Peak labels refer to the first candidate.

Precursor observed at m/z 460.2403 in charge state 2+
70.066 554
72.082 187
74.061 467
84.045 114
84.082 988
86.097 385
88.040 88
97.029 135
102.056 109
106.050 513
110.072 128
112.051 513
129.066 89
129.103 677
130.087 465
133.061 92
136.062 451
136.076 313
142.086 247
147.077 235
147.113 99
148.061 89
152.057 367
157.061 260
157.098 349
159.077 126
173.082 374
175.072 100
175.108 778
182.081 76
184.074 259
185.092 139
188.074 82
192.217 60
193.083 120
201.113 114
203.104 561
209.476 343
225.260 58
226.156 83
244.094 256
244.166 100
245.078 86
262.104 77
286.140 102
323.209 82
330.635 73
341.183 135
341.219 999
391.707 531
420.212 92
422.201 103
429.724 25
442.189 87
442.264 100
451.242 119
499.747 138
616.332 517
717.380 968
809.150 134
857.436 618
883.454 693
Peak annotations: y1 +K 147.113; y2 +P 244.166; y3 +P 341.219; y4 +T 442.264; y6 +SS 616.332; y7 +T 717.380; b2 +TT 203.104; y1-18 129.103; y1-17 130.087; y2-18 226.156; y3-18 323.209; b2-18 185.092; b3-18 286.140; a1 74.061; a2 175.108; Imm-P 70.066; Imm-K-17 84.082
Candidates, best first:
1. TTTSSTPPK	very strong
Modified residues: none
Monoisotopic mass: 918.4658 Da
Precursor mass error: +0.2 ppm
Cleavages seen: 6 of 8
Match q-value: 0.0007
Protein match: G-protein-signaling modulator 2 (GPSM2, P81274)
Residues: 521-529
Taxon: Homo sapiens
Measured neutral mass: 918.466 Da

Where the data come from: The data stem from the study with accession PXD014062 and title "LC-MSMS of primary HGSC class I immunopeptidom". The analysed material came from Homo sapiens. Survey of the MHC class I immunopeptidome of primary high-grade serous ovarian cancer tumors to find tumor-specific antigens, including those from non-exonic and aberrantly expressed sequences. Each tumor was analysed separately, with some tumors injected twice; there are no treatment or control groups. Experimental condition: material: ovarian tumor tissue; clinical group: high-grade serous ovarian carcinoma; extract: MHC class I immunoprecipitated peptides (W6/32). The spectra come from peptides that were not subjected to protease digestion. Spectra were acquired on Q Exactive HF.